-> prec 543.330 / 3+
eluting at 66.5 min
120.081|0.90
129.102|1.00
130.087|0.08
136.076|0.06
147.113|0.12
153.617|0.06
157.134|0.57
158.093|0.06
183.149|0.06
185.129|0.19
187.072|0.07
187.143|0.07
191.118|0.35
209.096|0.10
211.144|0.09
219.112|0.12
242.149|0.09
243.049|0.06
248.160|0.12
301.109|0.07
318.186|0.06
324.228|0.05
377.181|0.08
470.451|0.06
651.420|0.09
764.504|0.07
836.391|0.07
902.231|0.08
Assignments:
* 147.11 = y1 +K
* 248.16 = y2 +T
* 185.13 = b2 +AL
* 242.15 = b3 +G
* 651.42 = b7
* 764.50 = b8 +I
* 129.10 = y1-H2O
* 130.09 = y1-NH3
* 157.13 = a2
* 183.15 = int(PL-CO)
* 187.07 = int(AD)
* 191.12 = int(AF-CO)
* 211.14 = int(PL)
* 219.11 = int(AF)
* 324.23 = int(PLI)
* 120.08 = Imm-F
Call: ALGAKPLILADAFVTK, 90%
Calculated monoisotopic mass: 1626.9709 Da | Matched intensity: 83% | Precursor neutral mass: 1626.968 Da | Residues whose order the peaks leave open: A1-L2, A4-L7, L9-V14

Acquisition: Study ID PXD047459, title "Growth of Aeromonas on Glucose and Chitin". The study's record names Aeromonas bestiarum and Aeromonas rivuli. Recorded for this sample: strain: DSM 13956; material: culture supernatant (secretome); medium: M9 minimal medium with amorphous chitin 0.5 g/L. Digestion protease: trypsin. Instrument: Q Exactive HF; fragmentation: HCD.